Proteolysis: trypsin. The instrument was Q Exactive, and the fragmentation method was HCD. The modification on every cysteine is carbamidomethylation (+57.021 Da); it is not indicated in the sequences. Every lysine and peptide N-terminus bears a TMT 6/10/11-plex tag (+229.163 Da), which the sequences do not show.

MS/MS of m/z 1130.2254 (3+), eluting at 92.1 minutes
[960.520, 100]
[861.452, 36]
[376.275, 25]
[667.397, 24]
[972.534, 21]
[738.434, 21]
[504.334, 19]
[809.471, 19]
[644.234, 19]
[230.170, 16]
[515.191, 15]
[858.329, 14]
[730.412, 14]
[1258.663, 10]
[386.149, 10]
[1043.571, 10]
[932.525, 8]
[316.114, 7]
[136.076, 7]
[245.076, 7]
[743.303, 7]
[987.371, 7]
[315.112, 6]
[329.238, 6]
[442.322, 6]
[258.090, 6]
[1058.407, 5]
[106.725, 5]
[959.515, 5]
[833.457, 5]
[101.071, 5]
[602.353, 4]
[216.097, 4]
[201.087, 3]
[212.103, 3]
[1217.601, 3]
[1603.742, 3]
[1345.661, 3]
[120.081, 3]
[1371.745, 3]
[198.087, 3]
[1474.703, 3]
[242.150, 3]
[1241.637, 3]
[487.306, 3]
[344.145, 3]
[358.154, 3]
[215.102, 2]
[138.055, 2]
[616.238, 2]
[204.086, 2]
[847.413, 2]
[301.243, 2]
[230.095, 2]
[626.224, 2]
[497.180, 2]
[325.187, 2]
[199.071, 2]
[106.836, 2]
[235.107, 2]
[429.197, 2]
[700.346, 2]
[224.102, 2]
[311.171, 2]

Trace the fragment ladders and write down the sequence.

Since the precursor at m/z 1130.2254 has charge 3+, its neutral mass is 3387.654 Da.

Take water plus a proton (19.018) as the start and read the y series from the C-terminus:
y1 376.275: +357.257 = K(+229.16)
y2 504.334: +128.059 = Q
y3 667.397: +163.063 = Y
y4 738.434: +71.037 = A
y5 809.471: +71.037 = A
y6 972.534: +163.063 = Y
y7 1043.571: +71.037 = A
y9 1258.663: +215.092 = possibly N + T, or Q + S
y10 1371.745: +113.082 = L/I
The last y ion falls 2016.92 short of MH+, which corresponds to a stretch that the mass alone does not identify

Series: b; read from: N-terminus; start: a proton (1.007):
b1 329.238: +328.231 = V with the terminal +229.16
b2 442.322: +113.084 = L/I
b3 602.353: +160.031 = C(+57.02)
b4 730.412: +128.059 = Q
b5 861.452: +131.040 = M
b6 960.520: +99.068 = V
b8 1217.601: +257.081 = possibly C(+57.02) + P
b? 1345.661: +128.060 = possibly Q, or A + G
b? 1474.703: +129.042 = E
b? 1603.742: +129.039 = E

Across the two ladders, b 1603.742 to the complement of y 1371.745: 414.18 = a stretch that the mass alone does not identify

Partial sequence: VLCQMV[gap 257.081][gap 128.060]EE[gap 414.18]L[gap 215.092]AYAAYQK. L is written for L/I.

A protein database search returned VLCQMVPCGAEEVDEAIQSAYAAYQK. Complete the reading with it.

257.081 = PC[+57.0215] (calculated 257.083)
128.060 = GA (calculated 128.059)
414.18 = VDEA (calculated 414.175)
215.092 = QS (calculated 215.091)
Whole peptide: calculated 3387.655 Da, measured 3387.654.

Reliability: 99%
Interpreted peaks: {"Imm-Q": 101.071, "Imm-Y": 136.076, "QS-18 internal": 198.087, "AE internal": 201.087, "VD internal": 215.102, "QS internal": 216.097, "PC-28 internal": 230.095, "tag ion": 230.170, "AY internal": 235.107, "IQ internal": 242.150, "DE internal": 245.076, "PC internal": 258.090, "a1": 301.243, "PCG internal": 315.112, "DEA internal": 316.114, "b1": 329.238, "EVD internal": 344.145, "y1": 376.275, "PCGA internal": 386.149, "AEEV internal": 429.197, "b2": 442.322, "y2-17": 487.306, "y2": 504.334, "PCGAE internal": 515.191, "b3": 602.353, "PCGAEE internal": 644.234, "y3": 667.397, "b4": 730.412, "y4": 738.434, "y5": 809.471, "a5": 833.457, "b5": 861.452, "a6": 932.525, "b6": 960.520, "y6": 972.534, "y7": 1043.571, "b8": 1217.601, "y9-17": 1241.637, "y9": 1258.663, "b10": 1345.661, "y10": 1371.745, "b11": 1474.703, "b12": 1603.742}